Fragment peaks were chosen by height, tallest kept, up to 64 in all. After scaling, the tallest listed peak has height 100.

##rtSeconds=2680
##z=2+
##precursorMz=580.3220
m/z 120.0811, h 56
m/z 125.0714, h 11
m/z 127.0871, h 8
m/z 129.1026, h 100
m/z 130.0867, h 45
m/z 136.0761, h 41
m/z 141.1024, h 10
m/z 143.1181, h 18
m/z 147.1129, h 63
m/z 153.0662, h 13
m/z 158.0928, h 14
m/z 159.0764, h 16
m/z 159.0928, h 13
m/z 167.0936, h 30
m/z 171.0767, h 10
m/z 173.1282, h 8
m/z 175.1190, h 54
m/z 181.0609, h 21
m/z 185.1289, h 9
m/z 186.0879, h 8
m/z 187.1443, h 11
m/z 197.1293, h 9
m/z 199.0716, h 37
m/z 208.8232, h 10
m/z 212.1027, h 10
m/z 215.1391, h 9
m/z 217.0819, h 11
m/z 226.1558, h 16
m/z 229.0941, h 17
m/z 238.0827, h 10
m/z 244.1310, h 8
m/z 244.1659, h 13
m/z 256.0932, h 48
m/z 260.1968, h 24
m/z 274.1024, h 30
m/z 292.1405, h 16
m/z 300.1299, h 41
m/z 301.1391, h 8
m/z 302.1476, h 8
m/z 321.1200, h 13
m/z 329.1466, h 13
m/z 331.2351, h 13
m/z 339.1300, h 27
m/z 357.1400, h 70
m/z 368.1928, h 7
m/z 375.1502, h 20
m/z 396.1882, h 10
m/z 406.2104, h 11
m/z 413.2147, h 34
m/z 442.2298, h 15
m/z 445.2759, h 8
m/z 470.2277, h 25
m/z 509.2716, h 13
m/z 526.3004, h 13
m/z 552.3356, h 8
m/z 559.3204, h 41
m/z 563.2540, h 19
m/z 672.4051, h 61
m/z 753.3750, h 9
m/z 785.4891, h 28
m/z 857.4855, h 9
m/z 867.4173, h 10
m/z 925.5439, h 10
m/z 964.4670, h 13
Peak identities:
129.1026  y1-H2O
130.0867  y1-NH3
147.1129  y1
199.0716  b2-H2O
217.0819  b2
256.0932  b3-H2O
260.1968  y2
274.1024  b3
300.1299  int. NNA
331.2351  y3
357.1400  b4-H2O
375.1502  b4
413.2147  int. LNNA
445.2759  y4
470.2277  b5-H2O
559.3204  y5
672.4051  y6
785.4891  y7
925.5439  y9-H2O
Interpretation: (+27.99)-STGTLLNNAIK (strong, 90%)
PTMs: formylation on the N-terminus; Calculated mass: 1158.6245 Da; Mass error: +4.3 ppm; Intensity explained: 51%; Backbone bonds with an ion: 9 of 10; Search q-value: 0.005; From protein: Alpha-2-macroglobulin (A2M, Q7SIH1); Neutral mass: 1158.629 Da; Order not shown by the fragments: S1-T2

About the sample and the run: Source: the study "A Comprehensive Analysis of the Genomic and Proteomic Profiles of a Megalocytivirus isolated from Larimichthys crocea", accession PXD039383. The sample was taken from Megalocytivirus sp. Recorded for this sample: strain: FD201807; material: supernatant of virus-infected cells; genome: OQ475017. Enzymatic digestion was performed using trypsin. Data were collected with HCD fragmentation on Q Exactive HF.